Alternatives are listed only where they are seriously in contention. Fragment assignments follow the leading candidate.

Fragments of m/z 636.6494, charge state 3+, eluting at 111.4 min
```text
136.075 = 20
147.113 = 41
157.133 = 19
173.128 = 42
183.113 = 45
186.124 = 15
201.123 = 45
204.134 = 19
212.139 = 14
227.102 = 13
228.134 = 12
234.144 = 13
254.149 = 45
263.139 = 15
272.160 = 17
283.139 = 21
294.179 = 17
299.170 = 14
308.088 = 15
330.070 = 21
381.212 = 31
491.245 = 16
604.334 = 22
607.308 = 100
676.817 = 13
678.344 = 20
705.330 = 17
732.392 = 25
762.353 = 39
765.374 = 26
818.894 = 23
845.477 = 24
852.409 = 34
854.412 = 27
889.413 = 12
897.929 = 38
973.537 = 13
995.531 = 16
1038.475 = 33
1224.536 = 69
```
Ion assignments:
  147.113 y1 +K
  294.179 y2 +F
  381.212 y3 +S
  607.308 y5 +PE
  678.344 y6 +A
  765.374 y7 +S
  852.409 y8 +S
  1038.475 y10 +GE
  1224.536 y12 +GE
  676.817 y13^2 +K
  705.330 y14^2 +G
  762.353 y15^2 +N
  818.894 y16^2 +I
  854.412 y17^2 +A
  897.929 y18^2 +S
  201.123 b2 +IS
  272.160 b3 +A
  889.413 y18-NH3^2
  183.113 b2-H2O
  254.149 b3-H2O
  173.128 a2
  186.124 int(GK)
  227.102 int(PE)
  228.134 int(IN)
  299.170 int(AIN)
Candidate peptides:
1. ISAINGKGEGESSAPESFK [very high]
PTMs: none
Molecular formula: C81H130N22O31
Precursor error: -0.5 ppm
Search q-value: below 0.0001
Taxon: Danio rerio
Residues whose order the peaks leave open: G8-E9, G10-E11, P15-E16

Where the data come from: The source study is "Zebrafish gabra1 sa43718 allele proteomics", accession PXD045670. Organism of origin: Danio rerio. The proteins had been digested by trypsin. Instrument of acquisition: Q Exactive.